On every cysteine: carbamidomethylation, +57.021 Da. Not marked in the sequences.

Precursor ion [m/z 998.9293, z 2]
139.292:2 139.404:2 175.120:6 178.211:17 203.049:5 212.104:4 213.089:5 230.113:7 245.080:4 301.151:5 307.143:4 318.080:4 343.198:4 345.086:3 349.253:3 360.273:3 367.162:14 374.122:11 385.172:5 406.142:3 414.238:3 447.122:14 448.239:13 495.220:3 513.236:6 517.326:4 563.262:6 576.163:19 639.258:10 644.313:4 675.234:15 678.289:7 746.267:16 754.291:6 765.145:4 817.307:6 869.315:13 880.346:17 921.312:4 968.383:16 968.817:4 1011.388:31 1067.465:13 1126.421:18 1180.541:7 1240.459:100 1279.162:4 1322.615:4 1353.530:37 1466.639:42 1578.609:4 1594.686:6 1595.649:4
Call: ETATQLINDMSDDDLCR - 99%
Mods: only the fixed ones | Formula: C78H129N23O34S2 | Precursor mass error: -3.7 ppm | Species: Trichoplusia ni | Neutral mass: 1995.844 Da | Stretches of unproven order: E1-T4, S11-D12, L15-C16
Peak identities:
139.292 2 unassigned
139.404 2 unassigned
175.120 6 y1
178.211 17 unassigned
203.049 5 unassigned
212.104 4 internal-TQ-H2O
213.089 5 b2-H2O
230.113 7 internal-TQ
245.080 4 unassigned
301.151 5 internal-ATQ
307.143 4 unassigned
318.080 4 unassigned
343.198 4 internal-TQL
345.086 3 unassigned
349.253 3 unassigned
360.273 3 unassigned
367.162 14 unassigned
374.122 11 unassigned
385.172 5 b4-H2O
406.142 3 unassigned
414.238 3 internal-ATQL
447.122 14 unassigned
448.239 13 y3
495.220 3 unassigned
513.236 6 b5-H2O
517.326 4 unassigned
563.262 6 y4
576.163 19 unassigned
639.258 10 unassigned
644.313 4 b6
675.234 15 unassigned
678.289 7 y5
746.267 16 unassigned
754.291 6 unassigned
765.145 4 unassigned
817.307 6 unassigned
869.315 13 unassigned
880.346 17 y7
921.312 4 unassigned
968.383 16 unassigned
968.817 4 unassigned
1011.388 31 y8
1067.465 13 unassigned
1126.421 18 y9
1180.541 7 unassigned
1240.459 100 y10
1279.162 4 unassigned
1322.615 4 unassigned
1353.530 37 y11
1466.639 42 y12
1578.609 4 unassigned
1594.686 6 y13
1595.649 4 unassigned

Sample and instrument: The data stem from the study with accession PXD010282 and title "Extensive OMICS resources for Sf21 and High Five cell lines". Organisms in this study: Spodoptera frugiperda and Trichoplusia ni. Experimental condition: strain: High Five; material: cells; extract: tryptic peptides, high pH reversed-phase prefractionated; method: MaxQuant Andromeda peak list, HCD FTMS. Cleaved with trypsin. Processing: isotope clusters collapsed and converted to charge 1; other peaks left as measured.